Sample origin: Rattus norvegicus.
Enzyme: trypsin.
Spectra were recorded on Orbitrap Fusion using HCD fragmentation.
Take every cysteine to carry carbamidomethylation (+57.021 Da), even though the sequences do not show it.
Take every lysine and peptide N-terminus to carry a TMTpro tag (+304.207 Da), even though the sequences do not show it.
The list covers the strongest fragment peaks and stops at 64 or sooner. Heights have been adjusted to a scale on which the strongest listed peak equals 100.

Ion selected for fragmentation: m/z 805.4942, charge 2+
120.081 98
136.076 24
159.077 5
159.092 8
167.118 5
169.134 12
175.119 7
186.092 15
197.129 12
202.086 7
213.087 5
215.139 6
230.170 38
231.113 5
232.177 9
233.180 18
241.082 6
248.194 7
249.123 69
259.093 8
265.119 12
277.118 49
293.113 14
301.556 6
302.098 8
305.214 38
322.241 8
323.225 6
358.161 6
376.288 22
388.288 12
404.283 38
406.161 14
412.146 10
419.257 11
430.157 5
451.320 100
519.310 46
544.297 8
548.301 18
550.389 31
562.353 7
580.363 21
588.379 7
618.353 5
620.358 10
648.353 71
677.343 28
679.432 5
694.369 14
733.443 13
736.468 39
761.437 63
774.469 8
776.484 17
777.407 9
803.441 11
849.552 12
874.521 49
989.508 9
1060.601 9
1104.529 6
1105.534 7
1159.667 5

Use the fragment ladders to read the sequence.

Precursor m/z 805.4942, charge 2+, neutral mass 1608.974 Da.

The y ions, taken from the C-terminus, build up from water plus a proton (19.018):
y1 451.320: +432.302 = K(+304.21)
y2 550.389: +99.069 = V
y3 736.468: +186.079 = W
y4 849.552: +113.084 = L/I
MH+ minus the last y ion: 760.43 = a gap, left open

Series: b; read from: N-terminus; start: a proton (1.007):
b1 404.283: +403.276 = V with the terminal +304.21
b2 519.310: +115.027 = D
b3 648.353: +129.043 = E
b4 761.437: +113.084 = L/I
b5 874.521: +113.084 = L/I
b6 1060.601: +186.080 = W
b7 1159.667: +99.066 = V
From the last b ion to the whole peptide (MH+, less water): 432.30 = K(+304.21)

Match = VDEIIWVK, mass (calc.) = 1608.974 Da. Caveat: nothing in these steps tells L from I.

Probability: 0.99
What each peak is:
immonium W 159.09
whole tag 305.21
internal-DEI 358.16
a(1) 376.29
b(1) 404.28
y(1) 451.32
b(2) 519.31
y(2) 550.39
a(3) 620.36
b(3) 648.35
a(4) 733.44
y(3) 736.47
b(4) 761.44
y(4) 849.55
b(5) 874.52
b(6) 1060.60
b(7) 1159.67